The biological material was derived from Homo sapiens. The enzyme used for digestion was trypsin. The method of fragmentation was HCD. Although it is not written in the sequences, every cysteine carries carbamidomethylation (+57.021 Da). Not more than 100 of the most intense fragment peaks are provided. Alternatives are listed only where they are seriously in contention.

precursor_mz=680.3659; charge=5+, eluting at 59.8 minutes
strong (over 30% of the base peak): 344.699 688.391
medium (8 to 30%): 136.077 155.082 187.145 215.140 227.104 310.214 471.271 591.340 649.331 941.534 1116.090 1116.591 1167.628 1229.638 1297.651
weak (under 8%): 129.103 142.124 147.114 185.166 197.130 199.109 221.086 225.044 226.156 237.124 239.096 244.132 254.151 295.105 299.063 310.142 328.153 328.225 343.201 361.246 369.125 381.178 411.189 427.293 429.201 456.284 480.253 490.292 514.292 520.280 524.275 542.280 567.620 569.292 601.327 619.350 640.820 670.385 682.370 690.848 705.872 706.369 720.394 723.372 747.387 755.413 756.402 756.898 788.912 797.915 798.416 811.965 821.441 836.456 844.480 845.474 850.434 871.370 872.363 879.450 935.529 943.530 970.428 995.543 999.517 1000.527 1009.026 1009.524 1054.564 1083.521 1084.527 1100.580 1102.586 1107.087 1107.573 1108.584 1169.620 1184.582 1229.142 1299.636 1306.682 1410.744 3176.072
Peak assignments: 147.114 = y1, 361.246 = y3, 490.292 = y4, 591.340 = y5, 688.391 = y6, 344.699 = y6^2, 844.480 = y8, 941.534 = y9, 471.271 = y9^2, 1167.628 = y11, 755.413 = y14^2, 811.965 = y15^2, 1108.584 = y20^2, 215.140 = b2, 328.225 = b3, 427.293 = b4, 1054.564 = b9, 1297.651 = b11, 649.331 = b11^2, 1410.744 = b12, 705.872 = b12^2, 756.402 = b13^2, 1116.090 = b19^2, 1229.142 = b21^2, 129.103 = y1-18, 670.385 = y6-18, 197.130 = b2-18, 310.214 = b3-18, 640.820 = b11-17^2, 747.387 = b13-18^2, 797.915 = b14-18^2, 798.416 = b14-17^2, 879.450 = b15-18^2, 1107.087 = b19-18^2, 1107.573 = b19-17^2, 187.145 = a2, 155.082 = internal PG, 199.109 = internal PT, 227.104 = internal PE, 244.132 = internal DK, 254.151 = internal PGV, 310.142 = internal PTE-18, 328.153 = internal PTE, 343.201 = internal DKV, 381.178 = internal PEPG, 429.201 = internal PTET, 456.284 = internal LDKV, 520.280 = internal YLDK, 136.077 = imm. Y, 706.369 = b12^2 isotope, 1116.591 = b19^2 isotope, 1229.638 = b21^2 isotope
Best hit: LTLVFEHVDQDLTTYLDKVPEPGVPTETIK
Estimated confidence: 0.99
Also possible: nothing close
Elemental formula: C155H245N35O50; Calculated mass: 3396.7705 Da; Error: +6.7 ppm; Cleavages seen: 18 of 29; Protein match: Cyclin-dependent kinase 6 (CDK6, Q00534); Position in protein: 94-123